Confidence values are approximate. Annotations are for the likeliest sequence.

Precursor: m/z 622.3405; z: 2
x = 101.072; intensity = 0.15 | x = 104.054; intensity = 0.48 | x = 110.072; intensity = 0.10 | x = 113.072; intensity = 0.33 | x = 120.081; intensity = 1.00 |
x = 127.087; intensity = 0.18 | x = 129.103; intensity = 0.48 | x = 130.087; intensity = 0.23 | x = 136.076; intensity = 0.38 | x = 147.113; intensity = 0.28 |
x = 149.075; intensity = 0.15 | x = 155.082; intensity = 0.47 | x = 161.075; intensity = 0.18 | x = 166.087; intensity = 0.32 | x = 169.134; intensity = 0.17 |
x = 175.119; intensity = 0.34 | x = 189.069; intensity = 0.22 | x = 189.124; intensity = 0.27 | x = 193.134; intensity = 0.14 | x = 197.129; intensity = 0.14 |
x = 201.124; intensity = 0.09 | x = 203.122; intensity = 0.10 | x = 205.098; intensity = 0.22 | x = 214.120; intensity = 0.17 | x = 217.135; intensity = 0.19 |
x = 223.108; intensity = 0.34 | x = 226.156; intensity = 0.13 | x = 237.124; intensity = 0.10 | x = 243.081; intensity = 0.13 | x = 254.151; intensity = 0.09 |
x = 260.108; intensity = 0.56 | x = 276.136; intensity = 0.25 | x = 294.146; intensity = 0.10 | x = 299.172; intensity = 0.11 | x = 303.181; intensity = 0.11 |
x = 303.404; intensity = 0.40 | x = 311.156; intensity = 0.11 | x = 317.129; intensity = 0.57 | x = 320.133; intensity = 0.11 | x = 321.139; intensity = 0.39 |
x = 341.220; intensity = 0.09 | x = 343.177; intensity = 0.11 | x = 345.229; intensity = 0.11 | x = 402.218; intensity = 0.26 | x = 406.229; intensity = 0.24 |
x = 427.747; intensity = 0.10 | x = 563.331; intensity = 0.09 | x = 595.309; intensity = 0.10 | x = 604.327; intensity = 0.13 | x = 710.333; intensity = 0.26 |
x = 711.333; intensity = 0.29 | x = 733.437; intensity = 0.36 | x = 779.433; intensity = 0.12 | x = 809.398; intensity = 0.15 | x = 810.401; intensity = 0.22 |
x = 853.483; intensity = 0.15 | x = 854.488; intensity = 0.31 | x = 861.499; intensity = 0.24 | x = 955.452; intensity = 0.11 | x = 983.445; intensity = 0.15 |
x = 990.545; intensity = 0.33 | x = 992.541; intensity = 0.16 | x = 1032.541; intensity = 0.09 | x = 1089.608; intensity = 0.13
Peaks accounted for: 175.119 y1; 303.181 y2; 563.331 y4; 733.437 y6; 861.499 y7; 990.545 y8; 1089.608 y9; 155.082 b2; 254.151 b3; 127.087 a2; 226.156 a3; 299.172 int. QGL; 101.072 immonium Q; 120.081 immonium F
Best hit: GPVEQGLFLQR
Reliability: 90%
Chemical formula: C56H90N16O16; Monoisotopic mass: 1242.6721 Da; Bonds covered: 7 of 10; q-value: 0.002; Source protein: Protein arginine methyltransferase NDUFAF7 homolog, mitochondrial (CG17726, Q9VGR2); Residues: 365-375; Measured neutral mass: 1242.666 Da; Cleavage: one end was not made by the enzyme

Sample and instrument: Taxon: Drosophila melanogaster. Proteins were proteolysed with trypsin. Peptide fragmentation: HCD.